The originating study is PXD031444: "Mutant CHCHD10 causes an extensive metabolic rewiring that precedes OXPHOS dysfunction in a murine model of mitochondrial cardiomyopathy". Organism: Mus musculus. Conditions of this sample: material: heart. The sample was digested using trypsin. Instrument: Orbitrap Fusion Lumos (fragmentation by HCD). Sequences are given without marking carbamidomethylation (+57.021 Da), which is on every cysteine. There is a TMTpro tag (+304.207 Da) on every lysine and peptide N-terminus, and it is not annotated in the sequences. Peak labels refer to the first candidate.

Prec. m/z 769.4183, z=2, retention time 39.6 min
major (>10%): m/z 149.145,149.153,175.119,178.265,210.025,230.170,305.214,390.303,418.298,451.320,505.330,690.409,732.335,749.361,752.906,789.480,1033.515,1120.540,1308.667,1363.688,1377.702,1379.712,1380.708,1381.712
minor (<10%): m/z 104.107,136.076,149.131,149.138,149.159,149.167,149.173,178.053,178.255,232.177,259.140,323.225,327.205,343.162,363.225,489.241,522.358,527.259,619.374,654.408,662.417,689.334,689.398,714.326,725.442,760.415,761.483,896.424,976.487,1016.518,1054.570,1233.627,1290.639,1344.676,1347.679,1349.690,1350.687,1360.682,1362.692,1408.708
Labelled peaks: 1120.540 (y12) | 789.480 (b6) | 418.298 (b1) | 690.409 (b5) | 749.361 (y7) | 175.119 (y1) | 305.214 (cleaved tag) | 732.335 (y7-NH3) | 1033.515 (y11) | 390.303 (a1) | 505.330 (b2) | 619.374 (b4) | 760.415 (precursor-H2O 2+) | 976.487 (y10) | 259.140 (y2-NH3) | 662.417 (a5) | 761.483 (a6) | 343.162 (int. PSAS)
ID: LSGGAVPSASMTR - confident
Chemical formula: C58[13C]7H113N17[15N]2O21S
Intensity explained: 32%
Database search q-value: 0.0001
Organism: Mus musculus
Residues whose order the peaks leave open: P7-T12